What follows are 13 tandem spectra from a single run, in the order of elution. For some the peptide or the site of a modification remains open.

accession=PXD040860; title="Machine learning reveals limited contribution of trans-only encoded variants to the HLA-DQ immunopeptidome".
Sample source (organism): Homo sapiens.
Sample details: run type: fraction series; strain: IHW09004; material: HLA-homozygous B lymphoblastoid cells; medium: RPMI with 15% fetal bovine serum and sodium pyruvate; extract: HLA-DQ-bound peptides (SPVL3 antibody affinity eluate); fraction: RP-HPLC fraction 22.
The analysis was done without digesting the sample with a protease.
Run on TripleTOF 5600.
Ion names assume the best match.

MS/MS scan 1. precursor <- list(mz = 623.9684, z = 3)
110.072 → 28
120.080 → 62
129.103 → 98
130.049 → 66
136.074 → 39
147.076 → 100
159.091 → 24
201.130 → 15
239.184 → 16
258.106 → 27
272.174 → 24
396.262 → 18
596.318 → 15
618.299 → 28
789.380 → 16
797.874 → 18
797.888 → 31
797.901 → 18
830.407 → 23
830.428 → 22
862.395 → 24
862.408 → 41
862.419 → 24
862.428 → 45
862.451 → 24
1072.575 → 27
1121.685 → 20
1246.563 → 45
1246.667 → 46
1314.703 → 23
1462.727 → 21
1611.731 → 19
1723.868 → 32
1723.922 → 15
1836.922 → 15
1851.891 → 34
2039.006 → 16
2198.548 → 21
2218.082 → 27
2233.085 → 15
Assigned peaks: 110.072 immonium H | 120.080 immonium F | 130.049 y1-NH3 | 147.076 y1 | 258.106 y2-H2O | 396.262 b4-H2O | 618.299 p-NH3³⁺ | 789.380 b13-NH3²⁺ | 797.888 b13²⁺ | 862.395 y14-H2O²⁺ | 862.408 b14²⁺ | 1072.575 b9 | 1314.703 b11-H2O | 1462.727 b12-NH3
Peptide: KALTFMKDHFLM[+15.9949]DEQ
Match probability: 0.55
Runners-up: KALTFM[+15.9949]KDHFLMDEQ, probability 0.05

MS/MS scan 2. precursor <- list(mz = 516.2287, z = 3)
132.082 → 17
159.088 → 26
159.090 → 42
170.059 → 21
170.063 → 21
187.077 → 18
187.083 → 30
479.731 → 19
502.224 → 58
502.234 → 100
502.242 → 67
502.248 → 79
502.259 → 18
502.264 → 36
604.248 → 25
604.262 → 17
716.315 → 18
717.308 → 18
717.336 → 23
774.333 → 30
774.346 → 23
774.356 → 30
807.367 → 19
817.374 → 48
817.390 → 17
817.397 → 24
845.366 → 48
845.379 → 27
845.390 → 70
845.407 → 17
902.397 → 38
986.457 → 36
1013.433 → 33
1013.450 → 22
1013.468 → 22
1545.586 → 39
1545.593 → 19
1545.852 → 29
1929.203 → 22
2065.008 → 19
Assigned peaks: 717.336 b7 | 774.346 b8 | 817.390 a9 | 845.379 b9 | 986.457 y10
Peptide: IQM[+15.9949]DGVGGALENDDP
Match probability: 0.90
Modified residues: oxidation on M3 | Share of listed intensity explained: 10% | Taxon: Homo sapiens | Order not shown by the fragments: I1-G5, V6-G7, L10-P15

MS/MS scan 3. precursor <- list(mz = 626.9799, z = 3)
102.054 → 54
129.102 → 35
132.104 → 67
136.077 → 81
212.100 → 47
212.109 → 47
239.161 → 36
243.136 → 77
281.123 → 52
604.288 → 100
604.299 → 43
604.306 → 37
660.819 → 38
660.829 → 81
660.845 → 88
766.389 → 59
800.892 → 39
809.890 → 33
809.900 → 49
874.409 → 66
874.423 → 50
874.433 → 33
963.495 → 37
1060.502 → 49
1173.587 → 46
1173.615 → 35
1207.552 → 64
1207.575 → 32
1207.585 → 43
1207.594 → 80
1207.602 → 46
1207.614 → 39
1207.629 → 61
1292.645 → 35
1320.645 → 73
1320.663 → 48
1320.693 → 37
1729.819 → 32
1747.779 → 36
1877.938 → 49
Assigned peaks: 102.054 immonium E | 132.104 y1 | 243.136 y2-H2O | 604.288 b10²⁺ | 660.829 b11²⁺ | 766.389 b13²⁺ | 800.892 b14-H2O²⁺ | 809.900 b14²⁺ | 874.423 b15²⁺ | 1207.575 b10 | 1320.663 b11 | 1729.819 b15-H2O
Peptide: FPTKERAFDDIPNSEL
Match probability: 0.90
Modified residues: none | Share of listed intensity explained: 33% | Taxon: Homo sapiens | Order not shown by the fragments: F1-D10, P12-N13

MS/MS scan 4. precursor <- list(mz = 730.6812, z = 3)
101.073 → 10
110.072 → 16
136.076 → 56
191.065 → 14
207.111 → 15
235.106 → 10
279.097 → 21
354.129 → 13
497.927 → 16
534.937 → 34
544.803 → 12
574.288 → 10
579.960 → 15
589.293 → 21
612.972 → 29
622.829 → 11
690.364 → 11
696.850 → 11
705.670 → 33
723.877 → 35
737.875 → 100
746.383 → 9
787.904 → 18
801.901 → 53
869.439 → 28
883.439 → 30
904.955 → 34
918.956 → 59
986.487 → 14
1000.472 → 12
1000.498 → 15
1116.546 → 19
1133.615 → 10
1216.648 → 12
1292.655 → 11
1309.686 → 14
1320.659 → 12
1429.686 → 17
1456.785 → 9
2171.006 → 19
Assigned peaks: 136.076 immonium Y | 191.065 y2 | 354.129 y3 | 737.875 b12²⁺ | 801.901 b13²⁺ | 918.956 b15²⁺ | 1000.498 b16²⁺
Peptide: IDQFIDRTTMRPQSFYDG
Match probability: 0.60

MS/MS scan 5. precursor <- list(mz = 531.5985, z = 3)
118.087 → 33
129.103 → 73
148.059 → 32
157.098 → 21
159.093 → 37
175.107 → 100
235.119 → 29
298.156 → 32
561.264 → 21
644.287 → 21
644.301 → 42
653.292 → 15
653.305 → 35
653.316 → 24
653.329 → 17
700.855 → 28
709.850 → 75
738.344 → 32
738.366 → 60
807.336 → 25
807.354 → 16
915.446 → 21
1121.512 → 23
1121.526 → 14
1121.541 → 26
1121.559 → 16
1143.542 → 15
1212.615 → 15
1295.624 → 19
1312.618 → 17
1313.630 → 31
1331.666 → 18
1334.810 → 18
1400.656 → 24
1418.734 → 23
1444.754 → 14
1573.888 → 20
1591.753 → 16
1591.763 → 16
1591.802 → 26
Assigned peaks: 118.087 y1 | 157.098 y2-H2O | 159.093 immonium W | 175.107 y2 | 235.119 int PH | 298.156 b2-NH3 | 561.264 b9²⁺ | 644.301 b11-H2O²⁺ | 653.305 b11²⁺ | 709.850 b12²⁺ | 738.366 b13²⁺ | 1121.512 b9
Peptide: WKPHGAWEEPSLGV
Match probability: 0.90
Modified residues: none | Share of listed intensity explained: 45% | Taxon: Homo sapiens | Order not shown by the fragments: W1-E9, P10-S11

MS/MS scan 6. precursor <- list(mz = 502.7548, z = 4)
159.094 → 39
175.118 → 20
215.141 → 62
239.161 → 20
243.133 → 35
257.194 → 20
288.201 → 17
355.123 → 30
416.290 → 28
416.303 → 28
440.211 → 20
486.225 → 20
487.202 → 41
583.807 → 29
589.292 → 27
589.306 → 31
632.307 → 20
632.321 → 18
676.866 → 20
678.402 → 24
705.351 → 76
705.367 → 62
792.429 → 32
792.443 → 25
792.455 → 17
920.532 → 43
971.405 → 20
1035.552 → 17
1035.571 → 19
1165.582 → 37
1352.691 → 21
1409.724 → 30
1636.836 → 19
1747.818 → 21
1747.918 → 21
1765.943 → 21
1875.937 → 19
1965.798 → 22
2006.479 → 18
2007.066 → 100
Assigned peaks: 159.094 immonium W | 175.118 y1 | 215.141 a2 | 243.133 b2 | 288.201 y2 | 416.303 y3 | 486.225 b4 | 583.807 y9²⁺ | 589.292 y14³⁺ | 632.307 y15³⁺ | 678.402 y5 | 705.351 y11²⁺ | 792.443 y6 | 920.532 y7 | 1035.552 y8 | 1352.691 y10 | 1409.724 y11 | 1636.836 y13
Peptide: IEENIGWMDKNFDKIR
Match probability: 0.99
Modified residues: none | Share of listed intensity explained: 46% | Taxon: Homo sapiens | Order not shown by the fragments: F12-D13

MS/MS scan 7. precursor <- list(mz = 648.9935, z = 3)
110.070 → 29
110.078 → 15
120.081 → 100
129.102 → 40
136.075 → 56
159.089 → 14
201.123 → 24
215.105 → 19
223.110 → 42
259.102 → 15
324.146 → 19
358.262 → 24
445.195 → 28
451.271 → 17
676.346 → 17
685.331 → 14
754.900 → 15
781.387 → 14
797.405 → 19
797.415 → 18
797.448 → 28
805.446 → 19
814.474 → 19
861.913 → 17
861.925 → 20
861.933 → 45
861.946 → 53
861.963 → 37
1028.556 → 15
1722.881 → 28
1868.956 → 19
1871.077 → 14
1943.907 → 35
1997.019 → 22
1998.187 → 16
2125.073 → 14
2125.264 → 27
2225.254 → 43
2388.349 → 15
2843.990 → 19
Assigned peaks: 110.070 immonium H | 120.081 immonium F | 159.089 immonium W | 215.105 b2 | 223.110 y2 | 676.346 b11²⁺ | 797.415 b13²⁺ | 861.933 b14²⁺ | 1028.556 b9 | 1722.881 b14
Peptide: VDLDKKETVWHLEEFG
Match probability: 0.90
Modified residues: none | Share of listed intensity explained: 31% | Taxon: Homo sapiens | Order not shown by the fragments: V1-D2, L3-V9, W10-H11, L12-E13, F15-G16

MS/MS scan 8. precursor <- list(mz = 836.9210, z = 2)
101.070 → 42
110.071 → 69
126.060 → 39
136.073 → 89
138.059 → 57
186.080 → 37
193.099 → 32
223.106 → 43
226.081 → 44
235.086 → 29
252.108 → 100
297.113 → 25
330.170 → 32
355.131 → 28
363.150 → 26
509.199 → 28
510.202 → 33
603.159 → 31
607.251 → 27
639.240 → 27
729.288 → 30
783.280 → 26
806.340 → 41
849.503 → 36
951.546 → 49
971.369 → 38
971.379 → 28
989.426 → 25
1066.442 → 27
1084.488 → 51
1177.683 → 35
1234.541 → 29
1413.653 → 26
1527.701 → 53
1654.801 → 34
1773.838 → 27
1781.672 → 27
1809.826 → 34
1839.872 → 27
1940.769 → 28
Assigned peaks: 110.071 immonium H | 235.086 b2-NH3 | 252.108 b2 | 330.170 int LDT | 510.202 b4 | 639.240 b5 | 849.503 y7 | 971.379 b8 | 1066.442 b9-H2O | 1084.488 b9 | 1413.653 b12
Peptide: HNEEENAFILDTLK
Match probability: 0.99
Modified residues: none | Share of listed intensity explained: 30% | Taxon: Homo sapiens | Order not shown by the fragments: H1-N2, N6-A7, L10-T12, L13-K14

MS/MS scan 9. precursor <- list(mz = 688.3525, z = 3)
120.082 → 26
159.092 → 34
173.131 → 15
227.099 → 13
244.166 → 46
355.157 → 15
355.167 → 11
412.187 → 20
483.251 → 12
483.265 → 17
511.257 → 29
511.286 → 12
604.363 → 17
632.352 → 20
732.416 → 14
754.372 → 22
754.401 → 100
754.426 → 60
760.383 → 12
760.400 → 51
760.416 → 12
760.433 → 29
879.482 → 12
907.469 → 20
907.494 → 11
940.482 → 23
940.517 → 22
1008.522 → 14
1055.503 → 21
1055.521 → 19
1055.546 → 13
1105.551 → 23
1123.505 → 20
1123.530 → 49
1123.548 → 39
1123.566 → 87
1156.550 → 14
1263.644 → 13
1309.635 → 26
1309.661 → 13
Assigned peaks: 120.082 immonium F | 159.092 immonium W | 173.131 a2 | 244.166 y2 | 355.157 int PEQ | 511.286 y5-NH3 | 632.352 b5 | 732.416 a6 | 754.401 y7 | 760.416 b6 | 879.482 a7 | 907.469 b7 | 940.482 y8 | 1008.522 b8 | 1055.521 y9 | 1105.551 b9-H2O | 1123.548 b9 | 1156.550 y10 | 1309.635 b10
Peptide: TVRQFQFTDWPEQGVPK
Match probability: 0.90
Modified residues: none | Share of listed intensity explained: 47% | Order not shown by the fragments: T1-F5, P11-V15, P16-K17

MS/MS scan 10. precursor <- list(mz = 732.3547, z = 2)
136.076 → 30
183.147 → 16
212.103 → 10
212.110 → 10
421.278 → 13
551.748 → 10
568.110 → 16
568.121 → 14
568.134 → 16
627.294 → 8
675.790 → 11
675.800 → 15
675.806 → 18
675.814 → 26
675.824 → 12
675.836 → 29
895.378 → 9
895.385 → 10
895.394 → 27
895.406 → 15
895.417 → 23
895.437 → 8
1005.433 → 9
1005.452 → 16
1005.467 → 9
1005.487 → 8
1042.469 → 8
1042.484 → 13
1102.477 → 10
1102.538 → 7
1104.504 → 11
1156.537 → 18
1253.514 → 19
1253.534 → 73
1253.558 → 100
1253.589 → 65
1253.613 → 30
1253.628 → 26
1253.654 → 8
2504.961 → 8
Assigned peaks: 136.076 immonium Y | 183.147 a2 | 627.294 y10²⁺ | 675.814 y11²⁺ | 895.394 y7 | 1042.469 y8 | 1253.558 y10
Peptide: LPPNFPYRDDVM
Match probability: 0.90
Modified residues: none | Share of listed intensity explained: 27% | Taxon: Homo sapiens | Order not shown by the fragments: P3-N4, P6-M12

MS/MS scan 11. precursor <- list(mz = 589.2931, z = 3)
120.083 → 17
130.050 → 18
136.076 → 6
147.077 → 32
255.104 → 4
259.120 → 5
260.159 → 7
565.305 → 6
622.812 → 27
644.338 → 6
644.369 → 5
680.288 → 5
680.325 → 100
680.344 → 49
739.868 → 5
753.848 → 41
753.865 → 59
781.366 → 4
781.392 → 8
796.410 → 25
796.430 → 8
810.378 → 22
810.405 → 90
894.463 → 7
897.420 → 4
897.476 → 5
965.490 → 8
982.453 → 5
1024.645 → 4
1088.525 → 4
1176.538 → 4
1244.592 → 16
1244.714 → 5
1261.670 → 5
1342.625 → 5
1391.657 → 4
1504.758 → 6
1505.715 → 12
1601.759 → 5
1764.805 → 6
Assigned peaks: 120.083 immonium F | 130.050 y1-NH3 | 147.077 y1 | 255.104 b2-NH3 | 260.159 y2 | 565.305 b10²⁺ | 622.812 b11²⁺ | 680.325 b12²⁺ | 753.865 b13²⁺ | 781.366 b7-NH3 | 810.405 b14²⁺ | 894.463 b8-NH3 | 965.490 b9-NH3 | 1244.592 b11 | 1342.625 b12-NH3 | 1601.759 b14-H2O
Peptide: DRQGRGQIAFDDFIQ
Match probability: 0.90
Modified residues: none | Share of listed intensity explained: 62% | Taxon: Homo sapiens | Order not shown by the fragments: D1-F10

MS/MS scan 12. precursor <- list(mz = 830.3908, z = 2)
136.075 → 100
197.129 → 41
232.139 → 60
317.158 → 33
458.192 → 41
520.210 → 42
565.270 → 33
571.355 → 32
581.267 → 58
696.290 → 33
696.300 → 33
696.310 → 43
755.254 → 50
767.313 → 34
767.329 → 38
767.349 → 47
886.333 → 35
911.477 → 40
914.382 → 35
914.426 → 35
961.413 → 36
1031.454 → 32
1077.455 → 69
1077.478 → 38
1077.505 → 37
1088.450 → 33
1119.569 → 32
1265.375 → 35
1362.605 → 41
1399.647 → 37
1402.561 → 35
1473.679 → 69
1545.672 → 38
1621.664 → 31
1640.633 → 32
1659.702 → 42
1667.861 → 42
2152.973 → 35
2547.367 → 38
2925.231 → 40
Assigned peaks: 136.075 immonium Y | 197.129 b2 | 232.139 y2 | 581.267 y5 | 696.290 y6 | 767.329 y7 | 914.382 y8 | 1077.455 y9 | 1362.605 y12
Peptide: VPTGEVYFADSFDRG
Match probability: 0.99
Modified residues: none | Share of listed intensity explained: 29% | Taxon: Homo sapiens | Order not shown by the fragments: V1-P2, G4-V6, S11-D13, R14-G15

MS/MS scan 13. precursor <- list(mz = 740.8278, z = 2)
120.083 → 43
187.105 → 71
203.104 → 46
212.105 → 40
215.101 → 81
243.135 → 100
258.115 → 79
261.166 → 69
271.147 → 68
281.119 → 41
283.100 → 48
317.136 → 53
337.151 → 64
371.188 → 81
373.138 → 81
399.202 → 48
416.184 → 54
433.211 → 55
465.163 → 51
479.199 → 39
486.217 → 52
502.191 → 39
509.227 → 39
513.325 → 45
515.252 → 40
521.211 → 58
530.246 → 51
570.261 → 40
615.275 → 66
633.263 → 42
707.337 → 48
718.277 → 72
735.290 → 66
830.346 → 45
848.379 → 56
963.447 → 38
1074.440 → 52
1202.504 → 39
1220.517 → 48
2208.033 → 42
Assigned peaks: 120.083 immonium F | 187.105 a2 | 215.101 b2 | 243.135 y2-H2O | 371.188 y3-H2O | 416.184 b4 | 486.217 int LDEQ | 633.263 y5 | 718.277 b7-NH3 | 735.290 b7 | 848.379 b8 | 1074.440 b10-H2O | 1202.504 b11-H2O | 1220.517 b11
Peptide: DVNSDGFLDEQEL
Match probability: 0.90
Modified residues: none | Share of listed intensity explained: 39% | Taxon: Homo sapiens | Order not shown by the fragments: D1-V2, N3-S4, D5-F7, D9-Q11, E12-L13